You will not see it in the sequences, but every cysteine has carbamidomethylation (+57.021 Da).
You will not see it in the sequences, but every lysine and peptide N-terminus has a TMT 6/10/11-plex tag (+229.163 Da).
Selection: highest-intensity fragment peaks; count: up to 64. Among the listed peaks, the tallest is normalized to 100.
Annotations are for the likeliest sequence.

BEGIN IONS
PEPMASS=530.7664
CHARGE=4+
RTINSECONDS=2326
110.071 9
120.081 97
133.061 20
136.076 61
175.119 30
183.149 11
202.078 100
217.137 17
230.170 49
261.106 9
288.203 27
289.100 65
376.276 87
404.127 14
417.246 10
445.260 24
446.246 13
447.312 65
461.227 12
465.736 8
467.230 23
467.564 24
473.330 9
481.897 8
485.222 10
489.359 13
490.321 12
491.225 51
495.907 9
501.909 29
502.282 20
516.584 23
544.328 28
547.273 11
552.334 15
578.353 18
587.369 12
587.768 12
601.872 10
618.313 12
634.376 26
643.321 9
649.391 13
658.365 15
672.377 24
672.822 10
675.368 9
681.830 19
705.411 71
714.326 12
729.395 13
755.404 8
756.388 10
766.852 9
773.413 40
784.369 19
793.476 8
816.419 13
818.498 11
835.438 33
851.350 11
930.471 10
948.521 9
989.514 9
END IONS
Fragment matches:
intact tag: 230.170
y(1): 376.276
b(2): 445.260
y(2): 447.312
b(3): 544.328
y(3): 578.353
y(9)^2: 587.768
y(4): 649.391
y(11)^2: 672.822
b(4): 675.368
Proposed sequence: QSVMTAVGEVSDAMAK with a calcium ion in place of two protons (+37.947 Da) (unlocalised) [highly likely]
Neutral mass: 2119.036 Da

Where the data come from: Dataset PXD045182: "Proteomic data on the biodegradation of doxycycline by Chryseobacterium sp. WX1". The sample was obtained from Chryseobacterium sp. P567. The sample: strain: WX1; material: cells; time: 24 h; medium: doxycycline degradation medium. Protease used: trypsin. Recorded with HCD fragmentation (instrument: Orbitrap Exploris 480).